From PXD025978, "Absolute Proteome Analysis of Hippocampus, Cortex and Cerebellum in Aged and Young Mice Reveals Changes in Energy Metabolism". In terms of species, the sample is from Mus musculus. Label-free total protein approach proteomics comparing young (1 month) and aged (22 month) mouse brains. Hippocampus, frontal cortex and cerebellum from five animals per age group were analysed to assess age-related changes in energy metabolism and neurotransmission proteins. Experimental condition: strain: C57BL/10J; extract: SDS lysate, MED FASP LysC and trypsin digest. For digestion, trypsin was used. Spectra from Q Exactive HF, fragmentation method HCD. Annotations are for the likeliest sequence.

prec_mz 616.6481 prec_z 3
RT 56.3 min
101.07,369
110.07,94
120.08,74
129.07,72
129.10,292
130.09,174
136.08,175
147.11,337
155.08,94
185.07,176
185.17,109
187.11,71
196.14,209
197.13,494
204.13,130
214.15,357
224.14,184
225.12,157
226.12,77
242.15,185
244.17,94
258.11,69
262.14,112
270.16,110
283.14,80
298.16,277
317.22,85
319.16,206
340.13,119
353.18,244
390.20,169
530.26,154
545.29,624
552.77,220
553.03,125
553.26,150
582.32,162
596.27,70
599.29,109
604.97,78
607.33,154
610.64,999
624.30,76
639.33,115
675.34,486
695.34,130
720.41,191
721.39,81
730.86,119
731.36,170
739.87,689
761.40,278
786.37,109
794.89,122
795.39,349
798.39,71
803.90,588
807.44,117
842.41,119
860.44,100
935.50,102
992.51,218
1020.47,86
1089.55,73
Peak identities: 147.11 y1 +K | 262.14 y2 +D | 319.16 y3 +G | 390.20 y4 +A | 553.26 y5 +Y | 624.30 y6 +A | 695.34 y7 +A | 582.32 y11 2+ | 675.34 y13 2+ +DA | 739.87 y14 2+ +E | 803.90 y15 2+ +Q | 860.44 y16 2+ +L | 242.15 b2 +QL | 129.10 y1-H2O | 130.09 y1-NH3 | 730.86 y14-H2O 2+ | 731.36 y14-NH3 2+ | 794.89 y15-H2O 2+ | 795.39 y15-NH3 2+ | 224.14 b2-H2O | 225.12 b2-NH3 | 353.18 b3-NH3 | 596.27 b5-H2O | 639.33 b12-H2O 2+ | 842.41 b16-H2O 2+ | 101.07 a1 | 214.15 a2 | 610.64 precursor-H2O 3+ | 129.07 internal AG | 258.11 internal QE | 136.08 Imm-Y
Best match: QLQEDAARLQAAYAGDK
Est. probability: 0.99
Mods: none | Elemental formula: C78H126N24O28 | Calculated monoisotopic mass: 1846.9173 Da | Precursor error: +2.8 ppm | Backbone bonds with an ion: 12 of 16 | Protein: Spectrin beta chain, non-erythrocytic 1 (Sptbn1, Q62261) | Location: 1862-1878 | Precursor neutral mass: 1846.922 Da | Order not fixed by the main ion series: D5-A6, A7-Q10